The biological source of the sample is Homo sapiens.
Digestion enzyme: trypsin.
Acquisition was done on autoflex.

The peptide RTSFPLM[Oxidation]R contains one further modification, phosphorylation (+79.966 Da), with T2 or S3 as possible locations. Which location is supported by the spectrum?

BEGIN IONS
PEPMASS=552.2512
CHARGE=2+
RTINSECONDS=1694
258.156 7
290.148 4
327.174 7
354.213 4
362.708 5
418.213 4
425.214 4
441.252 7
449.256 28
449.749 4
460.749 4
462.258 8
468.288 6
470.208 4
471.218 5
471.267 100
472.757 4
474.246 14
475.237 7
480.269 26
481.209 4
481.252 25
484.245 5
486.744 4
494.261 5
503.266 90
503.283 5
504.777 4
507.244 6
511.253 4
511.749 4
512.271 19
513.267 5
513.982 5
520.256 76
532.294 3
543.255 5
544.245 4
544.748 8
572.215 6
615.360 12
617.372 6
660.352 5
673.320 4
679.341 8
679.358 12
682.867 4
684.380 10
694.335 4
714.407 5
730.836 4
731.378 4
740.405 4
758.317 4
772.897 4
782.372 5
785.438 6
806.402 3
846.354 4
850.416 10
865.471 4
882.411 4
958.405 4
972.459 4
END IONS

S3 is the site: RTS[Phospho]FPLM[Oxidation]R. The observation of b2 at 258.156 and y6 at 846.354 is consistent with S3 and inconsistent with T2.

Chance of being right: 98%
Peaks accounted for:
precursor-H3PO4++: 503.266
precursor-CH4SO++: 520.256
b4-H3PO4: 474.246
y5-CH4SO: 615.360
y5: 679.358
b6-H3PO4: 684.380
b3-H3PO4: 327.174
b2: 258.156
b4: 572.215
precursor-H2O++: 543.255
b6: 782.372
y6: 846.354
y3-NH3: 418.213
y7-H3PO4++: 425.214
y4: 532.294